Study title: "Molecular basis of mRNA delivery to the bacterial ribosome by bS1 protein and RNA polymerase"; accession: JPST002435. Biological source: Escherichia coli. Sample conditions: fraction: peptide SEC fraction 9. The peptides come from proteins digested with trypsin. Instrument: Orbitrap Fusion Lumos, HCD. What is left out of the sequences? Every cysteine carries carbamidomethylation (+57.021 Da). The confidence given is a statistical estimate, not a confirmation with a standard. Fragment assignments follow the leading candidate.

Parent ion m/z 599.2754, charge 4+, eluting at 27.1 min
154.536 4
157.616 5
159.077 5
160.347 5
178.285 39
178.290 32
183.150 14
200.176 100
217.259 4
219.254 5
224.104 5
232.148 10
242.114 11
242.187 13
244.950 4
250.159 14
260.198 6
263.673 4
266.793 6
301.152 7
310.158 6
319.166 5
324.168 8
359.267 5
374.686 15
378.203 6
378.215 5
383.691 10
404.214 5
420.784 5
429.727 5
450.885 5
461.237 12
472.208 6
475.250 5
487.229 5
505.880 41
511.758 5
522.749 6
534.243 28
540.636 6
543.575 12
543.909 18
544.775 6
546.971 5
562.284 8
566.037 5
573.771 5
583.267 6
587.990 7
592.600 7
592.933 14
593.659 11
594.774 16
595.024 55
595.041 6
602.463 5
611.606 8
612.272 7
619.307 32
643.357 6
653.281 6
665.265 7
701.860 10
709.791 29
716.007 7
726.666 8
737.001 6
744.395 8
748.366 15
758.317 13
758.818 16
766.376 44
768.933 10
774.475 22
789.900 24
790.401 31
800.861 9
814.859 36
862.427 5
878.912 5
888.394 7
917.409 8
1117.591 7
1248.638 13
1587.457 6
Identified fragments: y7-H2O++ (301.152) | y7++ (310.158) | b3 (324.168) | y8-H2O++ (374.686) | y8++ (383.691) | y4 (404.214) | y5 (461.237) | b13+++ (505.880) | b14+++ (543.575) | b14+++ 13C (543.909) | y6 (562.284) | b15+++ (592.600) | b15+++ 13C (592.933) | p-H2O++++ (594.774) | p-NH3++++ (595.024) | b16+++ (611.606) | y7 (619.307) | y18+++ (653.281) | b12++ (709.791) | y8-H2O (748.366) | b13++ (758.317) | b13++ 13C (758.818) | y8 (766.376) | b14++ (814.859) | y9-NH3 (862.427) | b15++ (888.394)
Top candidate: SVHICSNCGHHEPIFGTGGAEK
P(correct): 90%
Close rivals: none
Modified residues: only the fixed ones
Chemical formula: C100H152N32O33S2
Monoisotopic mass: 2393.0641 Da
Intensity explained: 41%
Bond coverage: 9 of 21
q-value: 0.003
Cleavage: one end was not made by the enzyme
Residues whose order the peaks leave open: S1-H3, C5-E12, G19-K22